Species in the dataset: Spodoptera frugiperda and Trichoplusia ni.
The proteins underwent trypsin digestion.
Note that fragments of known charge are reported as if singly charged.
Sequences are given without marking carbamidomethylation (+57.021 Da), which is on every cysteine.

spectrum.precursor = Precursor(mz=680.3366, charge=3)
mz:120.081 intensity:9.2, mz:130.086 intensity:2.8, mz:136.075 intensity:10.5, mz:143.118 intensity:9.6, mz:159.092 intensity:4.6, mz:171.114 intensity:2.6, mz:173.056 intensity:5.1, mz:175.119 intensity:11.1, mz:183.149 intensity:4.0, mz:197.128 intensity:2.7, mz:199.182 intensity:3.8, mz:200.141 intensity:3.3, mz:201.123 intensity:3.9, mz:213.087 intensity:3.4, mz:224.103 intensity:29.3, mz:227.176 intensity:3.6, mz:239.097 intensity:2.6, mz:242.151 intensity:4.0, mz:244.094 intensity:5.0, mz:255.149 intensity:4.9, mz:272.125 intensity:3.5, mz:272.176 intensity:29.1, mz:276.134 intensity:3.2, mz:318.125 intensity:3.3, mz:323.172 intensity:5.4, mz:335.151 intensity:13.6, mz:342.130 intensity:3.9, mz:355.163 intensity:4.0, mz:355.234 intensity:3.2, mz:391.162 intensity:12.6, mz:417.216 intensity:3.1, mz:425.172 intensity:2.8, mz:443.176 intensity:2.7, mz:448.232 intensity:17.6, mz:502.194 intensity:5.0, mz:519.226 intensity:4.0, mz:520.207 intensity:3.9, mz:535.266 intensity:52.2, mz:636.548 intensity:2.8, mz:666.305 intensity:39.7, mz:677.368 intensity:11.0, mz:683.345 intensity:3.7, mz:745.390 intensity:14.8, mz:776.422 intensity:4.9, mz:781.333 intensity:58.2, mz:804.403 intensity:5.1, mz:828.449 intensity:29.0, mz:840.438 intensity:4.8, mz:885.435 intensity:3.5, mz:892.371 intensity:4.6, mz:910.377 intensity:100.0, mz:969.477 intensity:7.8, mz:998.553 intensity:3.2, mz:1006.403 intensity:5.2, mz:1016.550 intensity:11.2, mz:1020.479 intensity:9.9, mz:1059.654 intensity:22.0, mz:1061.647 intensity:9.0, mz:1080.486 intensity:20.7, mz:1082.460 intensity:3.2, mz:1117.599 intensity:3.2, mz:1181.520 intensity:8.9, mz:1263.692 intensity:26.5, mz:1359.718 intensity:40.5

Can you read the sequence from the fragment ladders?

The precursor sits at m/z 680.3366 with charge 3+, so the neutral mass is 2037.988 Da.

y ladder as read from the C-terminus, with water plus a proton (19.018) as the base:
y1 175.119: +156.101 = R
y2 335.151: +160.032 = C(+57.02)
y3 448.232: +113.081 = L/I
y4 535.266: +87.034 = S
y5 666.305: +131.039 = M
y6 781.333: +115.028 = D
y7 910.377: +129.044 = E
y9 1080.486: +170.109 = tentatively A + V, or G + L/I, order unknown
y10 1181.520: +101.034 = T
Step from the last y ion to MH+: 857.48 = an unread stretch

In the b series, reading runs from the N-terminus and begins at a proton (1.007):
b2 227.176: +226.169 = maybe L/I + L/I
b3 355.234: +128.058 = Q
b? 745.390: +390.156 = an unread stretch
b? 1016.550: +271.160 = an unread stretch

Given the precursor mass, the b ion at 745.390 and the y ion at 1181.520 break bonds that are 113.09 apart: L/I
Given the precursor mass, the b ion at 1016.550 and the y ion at 1080.486 break bonds that are 57.03 apart: G
Given the precursor mass, the b ion at 1016.550 and the y ion at 910.377 break bonds that are 113.08 apart: L/I

These singly charged ions give only part of the sequence: (226.169 Da)Q(390.156 Da)LTGLEDMSLCR. L is written for L/I.

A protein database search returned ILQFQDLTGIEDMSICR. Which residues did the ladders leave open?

226.169 = IL (calculated 226.168)
390.156 = FQD (calculated 390.154)
The peptide's calculated mass is 2037.986 Da.

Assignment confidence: almost certain
Peak assignments:
mz,ion
120.081,F immonium
143.118,internal-GI-CO
171.114,internal-GI
175.119,y1
199.182,a2
201.123,internal-SI
227.176,b2
242.151,internal-LQ
244.094,internal-QD
276.134,internal-QF
318.125,y2-NH3
335.151,y2
355.234,b3
391.162,y6++
448.232,y3
535.266,y4
666.305,y5
745.390,b6
781.333,y6
892.371,y7-H2O
910.377,y7
1016.550,b9
1080.486,y9
1181.520,y10